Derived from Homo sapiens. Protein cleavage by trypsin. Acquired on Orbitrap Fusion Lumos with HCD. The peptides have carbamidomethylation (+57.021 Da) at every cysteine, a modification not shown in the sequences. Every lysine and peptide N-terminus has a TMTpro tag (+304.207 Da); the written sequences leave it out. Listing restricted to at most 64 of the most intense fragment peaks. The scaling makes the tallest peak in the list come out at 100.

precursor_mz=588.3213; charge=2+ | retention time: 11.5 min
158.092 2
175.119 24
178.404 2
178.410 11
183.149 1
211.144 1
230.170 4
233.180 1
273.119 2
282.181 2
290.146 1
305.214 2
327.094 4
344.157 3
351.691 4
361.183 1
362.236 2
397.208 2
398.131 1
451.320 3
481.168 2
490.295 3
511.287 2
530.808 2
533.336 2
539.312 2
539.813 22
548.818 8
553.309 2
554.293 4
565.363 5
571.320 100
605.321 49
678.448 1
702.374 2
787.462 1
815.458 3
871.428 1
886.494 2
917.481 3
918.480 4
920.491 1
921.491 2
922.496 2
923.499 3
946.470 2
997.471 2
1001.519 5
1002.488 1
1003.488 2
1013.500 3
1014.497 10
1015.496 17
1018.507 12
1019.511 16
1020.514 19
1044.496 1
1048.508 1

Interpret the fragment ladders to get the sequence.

Precursor at m/z 588.3213 and 2+, hence neutral mass 1174.628 Da.

y fragments, read from the C-terminus, starting with one water and one proton (19.018):
y1 175.119: +156.101 = R
y2 290.146: +115.027 = D
y3 361.183: +71.037 = A
y5 571.320: +210.137 = a gap, perhaps L/I + P
What is left from the last y ion to MH+: 604.32 = a gap, perhaps H + Y, or N + W, after taking off the terminal +304.21

b ladder (N-terminus first), start = proton (1.007):
b1 362.236: +361.229 = G with the terminal +304.21
b2 490.295: +128.059 = Q
b3 605.321: +115.026 = D
b4 702.374: +97.053 = P
b5 815.458: +113.084 = L/I
b6 886.494: +71.036 = A
b7 1001.519: +115.025 = D
(MH+ - H2O) less the final b ion: 156.11 = R

Spectrum assigned to GQDPLADR (calc. 1174.627 Da). The mass differences alone cannot distinguish L from I.

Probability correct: 99%
Explained peaks: 571.320: y5, 605.321: b3, 175.119: y1, 1001.519: b7, 554.293: y5-NH3, 490.295: b2, 344.157: y3-NH3, 815.458: b5, 553.309: y5-H2O, 158.092: y1-NH3, 397.208: int DPLA, 305.214: tag ion, 273.119: y2-NH3, 702.374: b4, 282.181: int PLA, 362.236: b1, 886.494: b6, 183.149: int PL-CO, 290.146: y2, 787.462: a5, 211.144: int PL, 361.183: y3